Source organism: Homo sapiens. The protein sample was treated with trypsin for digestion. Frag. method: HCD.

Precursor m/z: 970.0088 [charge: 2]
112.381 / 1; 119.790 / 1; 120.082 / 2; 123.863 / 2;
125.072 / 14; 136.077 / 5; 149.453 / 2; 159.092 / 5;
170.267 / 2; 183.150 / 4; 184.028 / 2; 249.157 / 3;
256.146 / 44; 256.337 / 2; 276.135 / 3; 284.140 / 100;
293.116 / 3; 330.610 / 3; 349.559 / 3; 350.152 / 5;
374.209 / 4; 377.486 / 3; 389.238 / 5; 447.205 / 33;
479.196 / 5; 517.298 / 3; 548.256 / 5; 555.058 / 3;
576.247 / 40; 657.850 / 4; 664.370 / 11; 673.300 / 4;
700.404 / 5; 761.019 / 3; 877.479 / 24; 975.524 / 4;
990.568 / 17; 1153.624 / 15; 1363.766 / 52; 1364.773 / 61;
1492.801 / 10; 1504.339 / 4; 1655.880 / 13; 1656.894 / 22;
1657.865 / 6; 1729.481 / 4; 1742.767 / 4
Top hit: PWYEPIYLGGVFQLEK
Confidence in the match: 0.99
PTMs: none
Elemental formula: C96H135N19O24
Monoisotopic mass: 1937.9927 Da
Precursor error: +5.3 ppm
Share of listed intensity explained: 86%
Bond coverage: 10 of 15
Observed mass: 1938.003 Da
Fragment annotation: 120.082: F immonium, 136.077: Y immonium, 159.092: W immonium, 256.146: a2, 276.135: FQ internal, 284.140: b2, 293.116: YE internal, 350.152: WY internal, 374.209: PIY internal, 389.238: y3, 447.205: b3, 479.196: WYE internal, 517.298: y4, 548.256: a4, 576.247: b4, 664.370: y5, 673.300: b5, 877.479: y8, 990.568: y9, 1153.624: y10, 1363.766: y12, 1364.773: y12 iso1, 1492.801: y13, 1655.880: y14, 1656.894: y14 iso1